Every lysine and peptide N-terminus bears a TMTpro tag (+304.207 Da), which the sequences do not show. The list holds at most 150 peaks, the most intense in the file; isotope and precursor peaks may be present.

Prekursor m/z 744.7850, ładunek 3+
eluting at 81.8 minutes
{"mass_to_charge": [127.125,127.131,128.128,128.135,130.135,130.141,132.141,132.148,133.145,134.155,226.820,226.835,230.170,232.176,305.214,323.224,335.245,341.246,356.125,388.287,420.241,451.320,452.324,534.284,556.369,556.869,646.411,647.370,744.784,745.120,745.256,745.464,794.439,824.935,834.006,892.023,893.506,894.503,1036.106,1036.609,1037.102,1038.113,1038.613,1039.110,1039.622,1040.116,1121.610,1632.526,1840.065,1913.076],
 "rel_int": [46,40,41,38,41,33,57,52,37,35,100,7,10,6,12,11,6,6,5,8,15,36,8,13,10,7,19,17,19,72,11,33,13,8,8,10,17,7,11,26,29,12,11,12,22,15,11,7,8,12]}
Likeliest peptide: DNIFVIDIKDK
Conf.: 0.99
Mods: only the fixed ones
Observed mass: 2231.333 Da
Order not fixed by the main ion series: I6-D7, I8-K9
Peaks accounted for:
451.320 → y1+
556.369 → y4++
420.241 → b1+
534.284 → b2+
647.370 → b3+
794.439 → b4+
893.506 → b5+
1121.610 → b7+
834.006 → b9++
744.784 → precursor+++
305.214 → intact tag
127.125 → tag reporter
127.131 → tag reporter
128.128 → tag reporter
128.135 → tag reporter
130.135 → tag reporter
130.141 → tag reporter
132.141 → tag reporter
132.148 → tag reporter
133.145 → tag reporter
134.155 → tag reporter
452.324 → y1+ M+1
556.869 → y4++ M+1
894.503 → b5+ M+1

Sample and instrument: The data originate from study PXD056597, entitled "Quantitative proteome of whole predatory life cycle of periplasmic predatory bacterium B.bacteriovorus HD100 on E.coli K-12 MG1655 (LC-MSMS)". Source organism: Bdellovibrio bacteriovorus HD100. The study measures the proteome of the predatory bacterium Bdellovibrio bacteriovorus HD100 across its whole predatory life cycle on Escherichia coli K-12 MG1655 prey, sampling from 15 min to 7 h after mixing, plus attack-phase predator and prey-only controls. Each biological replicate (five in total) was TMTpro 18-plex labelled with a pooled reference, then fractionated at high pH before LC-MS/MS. Sample conditions: strain: HD100 and K-12 MG1655; material: cell pellet; genotype: wild type; medium: Ca/HEPES buffer. Proteolysis: trypsin. The instrument was Orbitrap Fusion Lumos.